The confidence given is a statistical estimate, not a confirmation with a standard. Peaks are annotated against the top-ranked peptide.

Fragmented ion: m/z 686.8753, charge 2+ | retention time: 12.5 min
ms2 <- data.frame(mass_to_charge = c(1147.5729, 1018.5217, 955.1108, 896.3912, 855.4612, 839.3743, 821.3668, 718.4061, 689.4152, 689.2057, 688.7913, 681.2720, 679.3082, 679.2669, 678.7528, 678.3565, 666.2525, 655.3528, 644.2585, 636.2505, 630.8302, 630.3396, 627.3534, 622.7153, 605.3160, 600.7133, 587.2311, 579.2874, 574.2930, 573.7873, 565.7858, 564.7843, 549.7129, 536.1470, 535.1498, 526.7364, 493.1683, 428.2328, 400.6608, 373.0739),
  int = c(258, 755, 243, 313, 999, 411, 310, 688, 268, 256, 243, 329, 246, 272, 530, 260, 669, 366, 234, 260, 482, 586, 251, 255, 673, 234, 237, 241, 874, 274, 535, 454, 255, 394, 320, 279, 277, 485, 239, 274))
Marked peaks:
605.3160,y5
718.4061,y6 +L
855.4612,y7 +H
428.2328,y7++
1018.5217,y8 +Y
573.7873,y9++ +Q
630.3396,y10++ +I
655.3528,b5
564.7843,y9-H2O++
627.3534,a5
678.3565,parent-NH3++
Shortlist:
#1 LIQYHLTQQTK, 0.99
Mods: none
Chemical formula: C62H101N17O18
Theoretical neutral mass: 1371.7510 Da
Precursor error: -10.9 ppm
Explained intensity: 37%
Bond coverage: 6 of 10
Measured neutral mass: 1371.736 Da
Residues the ladder does not order: T7-K11

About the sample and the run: Sample details: organism: Macaca fascicularis; material: sperm. The sample was digested using trypsin. Instrument for these spectra: timsTOF Pro.